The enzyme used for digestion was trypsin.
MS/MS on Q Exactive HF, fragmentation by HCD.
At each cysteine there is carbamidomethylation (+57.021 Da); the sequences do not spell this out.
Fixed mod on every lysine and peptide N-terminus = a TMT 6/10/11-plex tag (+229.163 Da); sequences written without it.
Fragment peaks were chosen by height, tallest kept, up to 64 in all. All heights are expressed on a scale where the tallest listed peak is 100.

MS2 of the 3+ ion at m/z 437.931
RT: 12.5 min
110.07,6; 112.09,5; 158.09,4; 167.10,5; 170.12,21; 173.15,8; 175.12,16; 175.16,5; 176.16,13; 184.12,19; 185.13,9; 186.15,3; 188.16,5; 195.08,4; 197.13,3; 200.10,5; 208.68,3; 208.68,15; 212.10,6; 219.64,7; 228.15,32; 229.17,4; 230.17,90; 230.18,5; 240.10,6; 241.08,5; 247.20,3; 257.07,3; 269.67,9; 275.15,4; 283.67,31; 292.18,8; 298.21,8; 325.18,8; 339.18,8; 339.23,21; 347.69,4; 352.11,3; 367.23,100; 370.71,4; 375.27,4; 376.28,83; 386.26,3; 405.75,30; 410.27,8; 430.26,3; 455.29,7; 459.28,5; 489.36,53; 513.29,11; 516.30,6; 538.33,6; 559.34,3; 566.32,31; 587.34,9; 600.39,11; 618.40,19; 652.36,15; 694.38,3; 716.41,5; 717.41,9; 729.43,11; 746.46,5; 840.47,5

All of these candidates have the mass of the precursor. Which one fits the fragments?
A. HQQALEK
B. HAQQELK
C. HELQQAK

Answer: B

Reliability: 99%
Explained peaks: 376.28 is y1, 489.36 is y2, 618.40 is y3, 746.46 is y4, 292.18 is y5+++, 367.23 is b1, 184.12 is b1++, 219.64 is b2++, 566.32 is b3, 283.67 is b3++, 694.38 is b4, 347.69 is b4++, 600.39 is y3-H2O, 729.43 is y4-NH3, 275.15 is b3-NH3++, 339.18 is b4-NH3++, 339.23 is a1, 410.27 is a2, 538.33 is a3, 200.10 is AQ internal, 110.07 is H immonium, 230.17 is cleaved tag